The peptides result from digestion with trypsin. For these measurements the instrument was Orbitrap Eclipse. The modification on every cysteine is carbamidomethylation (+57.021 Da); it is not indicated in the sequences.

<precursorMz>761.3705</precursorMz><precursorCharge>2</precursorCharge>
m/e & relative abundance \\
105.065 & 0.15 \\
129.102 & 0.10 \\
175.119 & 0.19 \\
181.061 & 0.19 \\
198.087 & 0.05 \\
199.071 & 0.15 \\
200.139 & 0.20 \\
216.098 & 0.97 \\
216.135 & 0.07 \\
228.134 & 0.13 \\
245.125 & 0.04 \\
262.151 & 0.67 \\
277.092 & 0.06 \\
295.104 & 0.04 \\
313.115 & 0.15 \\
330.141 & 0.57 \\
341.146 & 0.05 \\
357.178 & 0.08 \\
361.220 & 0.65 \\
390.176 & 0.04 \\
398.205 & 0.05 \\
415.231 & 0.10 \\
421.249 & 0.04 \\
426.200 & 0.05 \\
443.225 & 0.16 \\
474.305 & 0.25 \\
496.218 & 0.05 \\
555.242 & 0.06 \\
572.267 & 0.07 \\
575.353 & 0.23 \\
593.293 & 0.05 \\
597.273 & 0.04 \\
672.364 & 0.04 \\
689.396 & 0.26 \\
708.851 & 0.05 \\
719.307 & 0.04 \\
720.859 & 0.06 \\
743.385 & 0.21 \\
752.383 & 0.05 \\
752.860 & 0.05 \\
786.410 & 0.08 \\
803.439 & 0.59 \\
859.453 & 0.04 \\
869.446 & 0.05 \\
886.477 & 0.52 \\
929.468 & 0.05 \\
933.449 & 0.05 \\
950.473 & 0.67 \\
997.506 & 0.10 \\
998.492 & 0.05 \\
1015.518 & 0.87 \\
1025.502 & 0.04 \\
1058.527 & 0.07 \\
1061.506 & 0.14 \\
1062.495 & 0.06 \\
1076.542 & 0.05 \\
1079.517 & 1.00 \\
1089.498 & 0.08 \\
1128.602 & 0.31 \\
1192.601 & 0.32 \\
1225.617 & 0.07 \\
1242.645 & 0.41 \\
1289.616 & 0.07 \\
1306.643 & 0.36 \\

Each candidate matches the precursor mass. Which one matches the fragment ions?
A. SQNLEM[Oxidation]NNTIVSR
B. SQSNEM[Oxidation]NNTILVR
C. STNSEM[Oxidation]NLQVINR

A, namely SQNLEM[Oxidation]NNTIVSR. How many b and y ions does each candidate match? 16 for A, 3 for B and 1 for C.

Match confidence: 99%
Identified fragments: y1 (175.119) | b2-H2O (198.087) | b2-NH3 (199.071) | internal NL-CO (200.139) | b2 (216.098) | internal NL (228.134) | y2-NH3 (245.125) | y2 (262.151) | b3-NH3 (313.115) | b3 (330.141) | internal NLE (357.178) | y3 (361.220) | a4 (415.231) | b4-NH3 (426.200) | b4 (443.225) | y4 (474.305) | b5-NH3 (555.242) | b5 (572.267) | y5 (575.353) | y6-NH3 (672.364) | y6 (689.396) | y12-H2O 2+ (708.851) | b6 (719.307) | p-NH3 2+ (752.860) | y7-NH3 (786.410) | y7 (803.439) | y8-CH4SO (886.477) | y8-NH3 (933.449) | y8 (950.473) | y9-CH4SO (1015.518) | y9-H2O (1061.506) | y9-NH3 (1062.495) | y9 (1079.517) | y10-CH4SO (1128.602) | y10 (1192.601) | y11-CH4SO (1242.645) | y11-NH3 (1289.616) | y11 (1306.643)